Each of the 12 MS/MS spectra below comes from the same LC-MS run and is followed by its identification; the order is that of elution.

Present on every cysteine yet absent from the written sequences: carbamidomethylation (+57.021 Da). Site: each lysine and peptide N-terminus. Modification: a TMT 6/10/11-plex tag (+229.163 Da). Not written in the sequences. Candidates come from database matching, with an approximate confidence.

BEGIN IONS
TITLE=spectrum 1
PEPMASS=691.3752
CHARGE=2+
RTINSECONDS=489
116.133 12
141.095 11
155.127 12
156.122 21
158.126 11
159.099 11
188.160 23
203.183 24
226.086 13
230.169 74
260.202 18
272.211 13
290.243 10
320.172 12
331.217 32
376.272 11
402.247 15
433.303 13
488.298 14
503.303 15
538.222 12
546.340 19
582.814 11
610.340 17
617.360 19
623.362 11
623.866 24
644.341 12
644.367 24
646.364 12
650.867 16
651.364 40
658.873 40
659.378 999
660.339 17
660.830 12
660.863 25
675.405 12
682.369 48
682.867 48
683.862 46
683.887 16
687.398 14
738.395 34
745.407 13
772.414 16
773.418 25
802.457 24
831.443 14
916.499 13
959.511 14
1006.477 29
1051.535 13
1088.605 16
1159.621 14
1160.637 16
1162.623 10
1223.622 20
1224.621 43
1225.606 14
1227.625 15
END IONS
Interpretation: TANQQSM[Oxidation]K
Certainty: fairly confident
Formula: C51[13C]8H102N14[15N]2O19S; Source protein: Large ribosomal subunit protein bL20c (rpl20, A0A0S2IDD6); Protein positions: 34-41
Peaks accounted for: 376.272 = y1 | 610.340 = y3 | 738.395 = y4 | 1051.535 = y7 | 331.217 = b1 | 402.247 = b2 | 644.367 = b4 | 772.414 = b5 | 1006.477 = b7 | 546.340 = y3-CH4SO | 802.457 = y5-CH4SO | 916.499 = y6-CH4SO | 488.298 = a3 | 659.378 = precursor-CH4SO²⁺ | 682.369 = precursor-H2O²⁺ | 682.867 = precursor-NH3²⁺ | 230.169 = intact tag

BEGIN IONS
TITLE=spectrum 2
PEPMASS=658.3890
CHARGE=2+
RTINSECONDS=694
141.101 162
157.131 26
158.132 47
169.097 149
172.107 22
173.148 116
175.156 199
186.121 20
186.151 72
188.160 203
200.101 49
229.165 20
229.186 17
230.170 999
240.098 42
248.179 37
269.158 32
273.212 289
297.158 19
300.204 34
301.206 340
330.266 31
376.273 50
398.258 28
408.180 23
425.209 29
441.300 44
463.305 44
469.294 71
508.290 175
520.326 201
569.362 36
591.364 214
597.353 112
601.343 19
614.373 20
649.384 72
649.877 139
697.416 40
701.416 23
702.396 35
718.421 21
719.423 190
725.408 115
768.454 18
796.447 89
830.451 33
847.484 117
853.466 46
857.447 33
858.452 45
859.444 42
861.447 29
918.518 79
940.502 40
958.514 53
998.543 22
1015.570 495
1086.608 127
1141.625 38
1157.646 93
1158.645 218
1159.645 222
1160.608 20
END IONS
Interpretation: APAQQAGSK
Certainty: confident
Formula: C51[13C]8H100N14[15N]2O17; Source protein: Uncharacterized protein (HaLaN_16821, A0A699ZB09); Protein positions: 65-73
Peaks accounted for: 376.273 = y1 | 463.305 = y2 | 520.326 = y3 | 591.364 = y4 | 719.423 = y5 | 847.484 = y6 | 918.518 = y7 | 1015.570 = y8 | 508.290 = y8²⁺ | 301.206 = b1 | 398.258 = b2 | 469.294 = b3 | 597.353 = b4 | 725.408 = b5 | 796.447 = b6 | 853.466 = b7 | 940.502 = b8 | 701.416 = y5-H2O | 702.396 = y5-NH3 | 830.451 = y6-NH3 | 998.543 = y8-NH3 | 273.212 = a1 | 441.300 = a3 | 569.362 = a4 | 697.416 = a5 | 768.454 = a6 | 649.384 = precursor-H2O²⁺ | 649.877 = precursor-NH3²⁺ | 141.101 = internal PA-CO | 169.097 = internal PA | 172.107 = internal AQ-CO | 200.101 = internal AQ | 425.209 = internal PAQQ | 230.170 = intact tag

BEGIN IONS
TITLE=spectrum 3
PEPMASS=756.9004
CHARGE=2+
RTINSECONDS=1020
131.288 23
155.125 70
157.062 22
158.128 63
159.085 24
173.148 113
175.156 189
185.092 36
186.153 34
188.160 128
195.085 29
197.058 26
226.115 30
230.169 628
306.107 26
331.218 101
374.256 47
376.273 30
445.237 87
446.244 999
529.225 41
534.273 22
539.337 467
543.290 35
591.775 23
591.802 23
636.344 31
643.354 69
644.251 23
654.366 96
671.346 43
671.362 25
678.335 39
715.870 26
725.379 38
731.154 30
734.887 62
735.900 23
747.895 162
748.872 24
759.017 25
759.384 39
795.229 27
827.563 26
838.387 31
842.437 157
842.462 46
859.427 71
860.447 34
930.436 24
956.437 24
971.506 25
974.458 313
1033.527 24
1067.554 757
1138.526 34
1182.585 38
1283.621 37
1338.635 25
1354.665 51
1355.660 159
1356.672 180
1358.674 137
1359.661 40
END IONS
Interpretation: TDPQSTDYK
Certainty: confident
Formula: C60[13C]8H107N13[15N]2O23; Source protein: Splicing factor YJU2 (HaLaN_09928, A0A699ZFV2); Protein positions: 91-99
Peaks accounted for: 376.273 = y1 | 539.337 = y2 | 654.366 = y3 | 842.437 = y5 | 1067.554 = y7 | 534.273 = y7²⁺ | 1182.585 = y8 | 591.802 = y8²⁺ | 331.218 = b1 | 446.244 = b2 | 543.290 = b3 | 671.362 = b4 | 859.427 = b6 | 974.458 = b7 | 636.344 = y3-H2O | 956.437 = b7-H2O | 747.895 = precursor-H2O²⁺ | 529.225 = internal PQSTD | 230.169 = intact tag

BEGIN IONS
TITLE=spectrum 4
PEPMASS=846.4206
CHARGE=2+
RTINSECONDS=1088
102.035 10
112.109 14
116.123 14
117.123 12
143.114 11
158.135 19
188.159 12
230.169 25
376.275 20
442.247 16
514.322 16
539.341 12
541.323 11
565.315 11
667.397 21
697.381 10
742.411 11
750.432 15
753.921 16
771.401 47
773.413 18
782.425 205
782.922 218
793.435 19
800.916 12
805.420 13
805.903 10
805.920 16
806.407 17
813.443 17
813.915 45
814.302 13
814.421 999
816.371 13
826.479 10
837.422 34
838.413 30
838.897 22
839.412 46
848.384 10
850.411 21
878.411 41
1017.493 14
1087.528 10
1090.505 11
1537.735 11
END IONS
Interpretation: M[Oxidation]EVASDM[Oxidation]QYK
Certainty: confident
Formula: C66[13C]8H120N14[15N]2O24S2
Peaks accounted for: 376.275 = y1 | 539.341 = y2 | 667.397 = y3 | 1087.528 = y7 | 878.411 = b6 | 750.432 = y4-CH4SO | 442.247 = b2-CH4SO | 850.411 = a6 | 814.421 = precursor-CH4SO²⁺ | 837.422 = precursor-H2O²⁺ | 230.169 = intact tag

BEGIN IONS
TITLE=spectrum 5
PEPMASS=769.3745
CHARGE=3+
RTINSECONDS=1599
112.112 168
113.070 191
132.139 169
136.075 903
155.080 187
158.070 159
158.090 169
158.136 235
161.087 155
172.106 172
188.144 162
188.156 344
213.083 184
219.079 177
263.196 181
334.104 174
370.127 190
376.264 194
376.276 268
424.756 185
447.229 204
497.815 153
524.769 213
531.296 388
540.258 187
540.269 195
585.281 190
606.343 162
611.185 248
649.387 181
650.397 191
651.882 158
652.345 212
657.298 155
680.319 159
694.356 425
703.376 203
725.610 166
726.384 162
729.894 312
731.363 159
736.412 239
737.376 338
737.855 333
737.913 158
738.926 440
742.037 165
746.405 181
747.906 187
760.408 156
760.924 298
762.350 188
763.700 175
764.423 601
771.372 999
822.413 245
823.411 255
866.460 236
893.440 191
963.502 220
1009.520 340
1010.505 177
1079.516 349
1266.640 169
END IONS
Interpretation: DSVYQAGEM[Oxidation]AGSTDCIK
Certainty: confident
Formula: C90[13C]8H158N22[15N]2O35S2
Peaks accounted for: 376.276 = y1 | 649.387 = y3 | 764.423 = y4 | 1009.520 = y7 | 531.296 = b3 | 694.356 = b4 | 822.413 = b5 | 893.440 = b6 | 1079.516 = b8 | 746.405 = y4-H2O | 763.700 = precursor-NH3³⁺ | 334.104 = internal GEM[Oxidation] | 136.075 = imm(Y) | 823.411 = b5 M+1

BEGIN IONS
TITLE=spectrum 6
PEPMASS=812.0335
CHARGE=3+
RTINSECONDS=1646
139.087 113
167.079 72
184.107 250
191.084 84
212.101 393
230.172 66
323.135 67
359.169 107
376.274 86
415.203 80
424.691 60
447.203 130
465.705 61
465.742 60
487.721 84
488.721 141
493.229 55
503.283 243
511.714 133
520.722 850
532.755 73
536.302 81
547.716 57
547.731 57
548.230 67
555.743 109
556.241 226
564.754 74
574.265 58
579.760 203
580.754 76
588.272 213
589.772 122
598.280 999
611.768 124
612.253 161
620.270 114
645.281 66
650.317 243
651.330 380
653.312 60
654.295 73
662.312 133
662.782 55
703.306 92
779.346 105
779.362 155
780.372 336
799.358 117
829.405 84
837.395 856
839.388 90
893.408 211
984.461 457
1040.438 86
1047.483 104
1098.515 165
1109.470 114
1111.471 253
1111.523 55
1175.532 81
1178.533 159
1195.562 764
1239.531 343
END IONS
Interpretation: CLM[Oxidation]ENM[Oxidation]AQPNFGEDCK
Certainty: confident
Formula: C94[13C]8H162N24[15N]2O34S4
Peaks accounted for: 376.274 = y1 | 536.302 = y2 | 651.330 = y3 | 780.372 = y4 | 837.395 = y5 | 984.461 = y6 | 1098.515 = y7 | 1195.562 = y8 | 598.280 = y8²⁺ | 662.312 = y9²⁺ | 503.283 = b2 | 650.317 = b3 | 779.362 = b4 | 893.408 = b5 | 1040.438 = b6 | 1111.471 = b7 | 1239.531 = b8 | 1178.533 = y8-NH3 | 589.772 = y8-NH3²⁺ | 653.312 = y9-H2O²⁺ | 829.405 = b5-CH4SO | 1175.532 = b8-CH4SO | 184.107 = internal PN-CO | 212.101 = internal PN | 359.169 = internal PNF

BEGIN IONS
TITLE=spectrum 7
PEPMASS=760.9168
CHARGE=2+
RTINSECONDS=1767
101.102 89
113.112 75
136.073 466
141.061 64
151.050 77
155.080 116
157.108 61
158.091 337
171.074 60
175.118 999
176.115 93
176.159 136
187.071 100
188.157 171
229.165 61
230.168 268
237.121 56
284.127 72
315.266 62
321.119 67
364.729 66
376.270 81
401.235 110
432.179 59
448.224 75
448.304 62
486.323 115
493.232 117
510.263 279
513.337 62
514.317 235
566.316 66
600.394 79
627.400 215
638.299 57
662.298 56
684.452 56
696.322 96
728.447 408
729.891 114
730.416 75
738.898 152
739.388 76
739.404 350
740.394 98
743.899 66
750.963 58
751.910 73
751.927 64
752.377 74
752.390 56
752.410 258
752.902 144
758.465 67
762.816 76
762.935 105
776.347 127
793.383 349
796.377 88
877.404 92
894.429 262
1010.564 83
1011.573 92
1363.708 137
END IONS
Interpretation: GNLLTPGEATYR
Certainty: confident
Formula: C64[13C]4H110N17[15N]O21
Peaks accounted for: 175.118 = y1 | 510.263 = y4 | 696.322 = y6 | 793.383 = y7 | 894.429 = y8 | 401.235 = b2 | 514.317 = b3 | 627.400 = b4 | 728.447 = b5 | 1011.573 = b8 | 157.108 = y1-H2O | 158.091 = y1-NH3 | 493.232 = y4-NH3 | 776.347 = y7-NH3 | 877.404 = y8-NH3 | 486.323 = a3 | 751.910 = precursor-H2O²⁺ | 752.410 = precursor-NH3²⁺ | 155.080 = internal PG | 187.071 = internal GE | 230.168 = intact tag

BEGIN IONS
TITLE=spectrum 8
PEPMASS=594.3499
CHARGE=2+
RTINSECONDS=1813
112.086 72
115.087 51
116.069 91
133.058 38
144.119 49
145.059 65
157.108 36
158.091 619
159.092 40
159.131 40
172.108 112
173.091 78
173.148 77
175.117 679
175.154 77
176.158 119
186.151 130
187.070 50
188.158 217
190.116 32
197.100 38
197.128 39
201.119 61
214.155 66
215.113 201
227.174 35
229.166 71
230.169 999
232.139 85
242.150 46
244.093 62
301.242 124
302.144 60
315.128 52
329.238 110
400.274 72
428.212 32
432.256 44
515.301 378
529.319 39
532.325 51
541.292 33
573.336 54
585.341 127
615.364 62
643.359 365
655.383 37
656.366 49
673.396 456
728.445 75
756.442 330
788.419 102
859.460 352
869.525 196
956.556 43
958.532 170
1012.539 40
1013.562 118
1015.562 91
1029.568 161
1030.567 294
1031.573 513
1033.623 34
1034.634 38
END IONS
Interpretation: VADQLLSGR
Certainty: confident
Formula: C48[13C]4H91N14[15N]O16
Peaks accounted for: 175.117 = y1 | 232.139 = y2 | 432.256 = y4 | 673.396 = y6 | 788.419 = y7 | 859.460 = y8 | 329.238 = b1 | 400.274 = b2 | 515.301 = b3 | 643.359 = b4 | 756.442 = b5 | 869.525 = b6 | 956.556 = b7 | 157.108 = y1-H2O | 158.091 = y1-NH3 | 215.113 = y2-NH3 | 302.144 = y3-NH3 | 655.383 = y6-H2O | 656.366 = y6-NH3 | 301.242 = a1 | 615.364 = a4 | 728.445 = a5 | 585.341 = precursor-H2O²⁺ | 145.059 = internal SG | 187.070 = internal AD | 214.155 = internal QL-CO | 227.174 = internal LL | 242.150 = internal QL | 244.093 = internal DQ | 315.128 = internal ADQ | 428.212 = internal ADQL | 112.086 = imm(R-NH3) | 230.169 = intact tag

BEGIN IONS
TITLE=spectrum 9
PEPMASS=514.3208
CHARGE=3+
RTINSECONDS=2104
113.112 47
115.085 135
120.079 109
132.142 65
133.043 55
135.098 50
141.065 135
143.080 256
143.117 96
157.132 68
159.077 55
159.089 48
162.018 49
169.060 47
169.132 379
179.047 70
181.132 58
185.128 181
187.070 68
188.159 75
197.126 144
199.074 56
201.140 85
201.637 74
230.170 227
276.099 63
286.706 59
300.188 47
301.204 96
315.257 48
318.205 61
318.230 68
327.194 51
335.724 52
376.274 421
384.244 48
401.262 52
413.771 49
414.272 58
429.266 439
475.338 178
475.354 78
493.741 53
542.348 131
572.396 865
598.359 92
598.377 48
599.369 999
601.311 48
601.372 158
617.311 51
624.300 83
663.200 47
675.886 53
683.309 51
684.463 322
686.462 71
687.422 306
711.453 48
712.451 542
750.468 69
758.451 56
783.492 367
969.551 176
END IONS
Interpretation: AQLGLAADPVK
Certainty: confident
Formula: C64[13C]8H123N15[15N]2O19; Source protein: Solute carrier family 35 member F6 (HaLaN_15891, A0A699ZIU2); Protein positions: 69-79
Peaks accounted for: 376.274 = y1 | 475.338 = y2 | 572.396 = y3 | 286.706 = y3²⁺ | 687.422 = y4 | 758.451 = y5 | 301.204 = b1 | 429.266 = b2 | 542.348 = b3 | 599.369 = b4 | 712.451 = b5 | 783.492 = b6 | 969.551 = b8 | 684.463 = a5 | 115.085 = internal AA-CO | 143.080 = internal AA | 157.132 = internal LA-CO | 159.077 = internal AD-CO | 169.132 = internal PV-CO | 185.128 = internal LA | 187.070 = internal AD | 197.126 = internal PV | 230.170 = intact tag

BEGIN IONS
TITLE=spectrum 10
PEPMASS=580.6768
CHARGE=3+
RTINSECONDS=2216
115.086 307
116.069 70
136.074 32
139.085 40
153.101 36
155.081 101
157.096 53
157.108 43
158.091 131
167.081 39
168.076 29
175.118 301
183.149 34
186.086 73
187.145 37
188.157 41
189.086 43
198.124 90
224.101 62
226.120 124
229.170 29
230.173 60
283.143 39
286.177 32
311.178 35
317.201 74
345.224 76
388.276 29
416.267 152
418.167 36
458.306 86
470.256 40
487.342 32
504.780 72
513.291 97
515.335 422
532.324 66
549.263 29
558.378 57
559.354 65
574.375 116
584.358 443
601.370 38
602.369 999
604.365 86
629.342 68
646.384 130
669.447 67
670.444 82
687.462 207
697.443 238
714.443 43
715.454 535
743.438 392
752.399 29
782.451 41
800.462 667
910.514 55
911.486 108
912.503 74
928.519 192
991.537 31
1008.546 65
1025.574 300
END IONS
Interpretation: SVVSIPQGPSTIAVR
Certainty: confident
Formula: C74[13C]4H135N20[15N]O23; Source protein: fructose-bisphosphate aldolase (HaLaN_09388, A0A699Z3E4); Protein positions: 25-39
Peaks accounted for: 175.118 = y1 | 345.224 = y3 | 458.306 = y4 | 559.354 = y5 | 646.384 = y6 | 743.438 = y7 | 800.462 = y8 | 928.519 = y9 | 1025.574 = y10 | 513.291 = y10²⁺ | 317.201 = b1 | 416.267 = b2 | 515.335 = b3 | 602.369 = b4 | 715.454 = b5 | 157.108 = y1-H2O | 158.091 = y1-NH3 | 782.451 = y8-H2O | 910.514 = y9-H2O | 911.486 = y9-NH3 | 1008.546 = y10-NH3 | 504.780 = y10-NH3²⁺ | 584.358 = b4-H2O | 697.443 = b5-H2O | 388.276 = a2 | 487.342 = a3 | 574.375 = a4 | 687.462 = a5 | 155.081 = internal GP | 186.086 = internal QG | 189.086 = internal ST | 198.124 = internal PQ-CO | 226.120 = internal PQ | 286.177 = internal VVS | 470.256 = internal PSTIA

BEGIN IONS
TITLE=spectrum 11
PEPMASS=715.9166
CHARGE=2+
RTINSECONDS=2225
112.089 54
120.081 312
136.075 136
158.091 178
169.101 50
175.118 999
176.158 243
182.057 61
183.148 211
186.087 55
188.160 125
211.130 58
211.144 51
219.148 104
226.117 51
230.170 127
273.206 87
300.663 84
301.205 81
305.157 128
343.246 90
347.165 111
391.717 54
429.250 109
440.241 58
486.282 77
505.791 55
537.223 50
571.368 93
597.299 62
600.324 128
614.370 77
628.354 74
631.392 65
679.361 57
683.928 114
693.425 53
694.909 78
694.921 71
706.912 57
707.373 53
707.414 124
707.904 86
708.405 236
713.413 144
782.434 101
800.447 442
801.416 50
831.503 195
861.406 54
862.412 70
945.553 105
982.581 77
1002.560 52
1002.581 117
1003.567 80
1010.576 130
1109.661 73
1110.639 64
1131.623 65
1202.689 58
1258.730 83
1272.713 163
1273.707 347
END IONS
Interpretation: AQGNLSPIVFR
Certainty: confident
Formula: C62[13C]4H108N17[15N]O17
Peaks accounted for: 175.118 = y1 | 631.392 = y5 | 831.503 = y7 | 945.553 = y8 | 1002.581 = y9 | 301.205 = b1 | 486.282 = b3 | 600.324 = b4 | 713.413 = b5 | 800.447 = b6 | 1010.576 = b8 | 1109.661 = b9 | 158.091 = y1-NH3 | 305.157 = y2-NH3 | 614.370 = y5-NH3 | 782.434 = b6-H2O | 982.581 = a8 | 706.912 = precursor-H2O²⁺ | 707.414 = precursor-NH3²⁺ | 183.148 = internal PI-CO | 186.087 = internal QG | 211.144 = internal PI | 120.081 = imm(F) | 230.170 = intact tag

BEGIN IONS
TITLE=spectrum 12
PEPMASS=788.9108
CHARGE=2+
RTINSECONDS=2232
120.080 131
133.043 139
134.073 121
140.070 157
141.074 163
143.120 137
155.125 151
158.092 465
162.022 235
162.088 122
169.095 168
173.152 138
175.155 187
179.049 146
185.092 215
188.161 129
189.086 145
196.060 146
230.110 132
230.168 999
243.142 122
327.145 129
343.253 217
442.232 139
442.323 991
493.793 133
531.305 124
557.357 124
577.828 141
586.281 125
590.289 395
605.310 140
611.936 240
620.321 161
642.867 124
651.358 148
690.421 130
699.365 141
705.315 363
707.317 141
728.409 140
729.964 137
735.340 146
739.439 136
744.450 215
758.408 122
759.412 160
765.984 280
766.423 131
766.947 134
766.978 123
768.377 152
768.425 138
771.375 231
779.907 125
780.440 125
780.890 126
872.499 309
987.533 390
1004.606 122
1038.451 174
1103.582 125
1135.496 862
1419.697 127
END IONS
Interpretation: LVPFADDEGTQR
Certainty: fairly confident
Formula: C66[13C]4H110N17[15N]O23; Source protein: Trafficking protein particle complex subunit 6B (HaLaN_01225, A0A699YU72); Protein positions: 41-52
Peaks accounted for: 590.289 = y5 | 705.315 = y6 | 1038.451 = y9 | 1135.496 = y10 | 343.253 = b1 | 442.323 = b2 | 872.499 = b6 | 987.533 = b7 | 158.092 = y1-NH3 | 779.907 = precursor-H2O²⁺ | 120.080 = imm(F) | 230.168 = intact tag

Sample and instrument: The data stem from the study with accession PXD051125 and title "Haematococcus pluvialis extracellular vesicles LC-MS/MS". Sample conditions: organism: Haematococcus pluvialis; material: extracellular vesicles from culture medium; treatment: high light (350 µmol/m2/s) and sodium acetate (45 mM) stress; extract: exosome protein extraction kit, tryptic peptides; method: TMT labelling, HPLC fractionation, LC-MS/MS. The digesting enzyme was trypsin.